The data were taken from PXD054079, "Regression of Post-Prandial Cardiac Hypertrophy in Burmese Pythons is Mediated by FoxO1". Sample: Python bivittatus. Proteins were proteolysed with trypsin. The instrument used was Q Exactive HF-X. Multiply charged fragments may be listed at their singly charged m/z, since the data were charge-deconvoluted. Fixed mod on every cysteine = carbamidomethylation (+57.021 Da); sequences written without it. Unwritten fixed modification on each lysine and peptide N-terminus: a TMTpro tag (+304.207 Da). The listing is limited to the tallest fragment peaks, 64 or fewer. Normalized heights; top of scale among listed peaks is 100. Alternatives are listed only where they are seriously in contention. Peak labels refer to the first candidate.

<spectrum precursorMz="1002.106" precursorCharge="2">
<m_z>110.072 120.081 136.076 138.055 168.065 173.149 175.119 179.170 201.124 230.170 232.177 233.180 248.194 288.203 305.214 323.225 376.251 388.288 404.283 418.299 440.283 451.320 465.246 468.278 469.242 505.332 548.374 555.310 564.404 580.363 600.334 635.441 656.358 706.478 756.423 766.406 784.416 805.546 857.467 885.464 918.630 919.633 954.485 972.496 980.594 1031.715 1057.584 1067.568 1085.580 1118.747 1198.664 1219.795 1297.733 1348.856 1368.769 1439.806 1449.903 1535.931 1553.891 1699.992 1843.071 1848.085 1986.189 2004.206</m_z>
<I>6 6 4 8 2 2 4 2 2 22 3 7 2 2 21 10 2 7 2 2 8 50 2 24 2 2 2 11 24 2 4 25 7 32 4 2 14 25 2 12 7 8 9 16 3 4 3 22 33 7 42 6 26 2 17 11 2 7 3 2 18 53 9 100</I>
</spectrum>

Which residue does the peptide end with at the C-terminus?
Lysine, written K.

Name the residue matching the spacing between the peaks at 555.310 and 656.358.
The two peaks differ by 101.048; this matches threonine (T), residue mass 101.048.

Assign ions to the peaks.
451.320 y1; 564.404 y2; 635.441 y3; 706.478 y4; 805.546 y5; 918.630 y6; 1031.715 y7; 1118.747 y8; 1219.795 y9; 1535.931 y12; 468.278 b1; 555.310 b2; 656.358 b3; 784.416 b4; 885.464 b5; 972.496 b6; 1085.580 b7; 1198.664 b8; 1297.733 b9; 1368.769 b10; 1439.806 b11; 766.406 b4-H2O; 954.485 b6-H2O; 1067.568 b7-H2O; 440.283 a1; 756.423 a4; 857.467 a5; 1057.584 a7; 201.124 internal SL; 136.076 imm(Y); 305.214 intact tag

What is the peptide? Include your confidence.
  YSTQTSLIVAALK (confidence 99%)

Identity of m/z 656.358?
Ion b3 is the peak at m/z 656.358: the first 3 residues (YST), charge 1+.

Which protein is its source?
Ryanodine receptor 2 (RYR2, A0A9F5IKN2), residues 3375 to 3387.

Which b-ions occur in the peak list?
b1, b2, b3, b4, b5, b6, b7, b8, b9, b10 and b11.